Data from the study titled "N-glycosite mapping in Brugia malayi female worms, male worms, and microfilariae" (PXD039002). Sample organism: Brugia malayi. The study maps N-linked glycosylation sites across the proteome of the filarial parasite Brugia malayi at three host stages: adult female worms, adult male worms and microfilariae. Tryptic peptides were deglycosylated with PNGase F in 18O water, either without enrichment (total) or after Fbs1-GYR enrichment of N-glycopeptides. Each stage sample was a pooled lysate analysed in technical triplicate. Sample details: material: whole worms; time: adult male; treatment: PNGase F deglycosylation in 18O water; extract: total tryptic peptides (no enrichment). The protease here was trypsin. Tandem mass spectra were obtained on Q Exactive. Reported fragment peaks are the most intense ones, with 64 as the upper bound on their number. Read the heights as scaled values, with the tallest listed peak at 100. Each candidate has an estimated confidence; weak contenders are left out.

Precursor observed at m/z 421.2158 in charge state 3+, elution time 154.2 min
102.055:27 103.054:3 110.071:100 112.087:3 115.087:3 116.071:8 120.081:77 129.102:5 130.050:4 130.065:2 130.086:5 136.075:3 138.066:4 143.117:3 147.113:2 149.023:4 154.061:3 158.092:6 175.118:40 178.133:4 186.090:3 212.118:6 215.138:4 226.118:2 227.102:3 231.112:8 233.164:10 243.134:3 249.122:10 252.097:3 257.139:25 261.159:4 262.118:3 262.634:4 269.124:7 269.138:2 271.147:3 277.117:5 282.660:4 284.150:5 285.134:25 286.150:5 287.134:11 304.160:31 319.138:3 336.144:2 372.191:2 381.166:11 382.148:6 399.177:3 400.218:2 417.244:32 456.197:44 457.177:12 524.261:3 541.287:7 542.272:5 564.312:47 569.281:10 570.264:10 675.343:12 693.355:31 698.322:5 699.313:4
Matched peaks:
- Imm-E, 102.055
- Imm-H, 110.071
- Imm-R-NH3, 112.087
- Imm-F, 120.081
- y1-NH3, 158.092
- y1, 175.118
- internal IE-CO, 215.138
- internal FI-CO, 233.164
- internal IE, 243.134
- internal EF-CO, 249.122
- a2, 257.139
- internal FI, 261.159
- internal FN, 262.118
- internal EF, 277.117
- y4++, 282.660
- b2, 285.134
- y2-H2O, 286.150
- y2-NH3, 287.134
- y2, 304.160
- internal FNG, 319.138
- b3-H2O, 381.166
- b3-NH3, 382.148
- b3, 399.177
- y3-NH3, 400.218
- y3, 417.244
- b4, 456.197
- a5, 541.287
- y4, 564.312
- b5, 569.281
- y5-H2O, 675.343
- y5, 693.355
- b6, 698.322
Suggested sequence: HFNGIEFIER (almost certain, 99%)
Molecular formula: C58H84N16O16; Mass error: +0.4 ppm; Matched intensity: 82%; Bond coverage: 8 of 9; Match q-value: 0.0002; Stretches of unproven order: H1-F2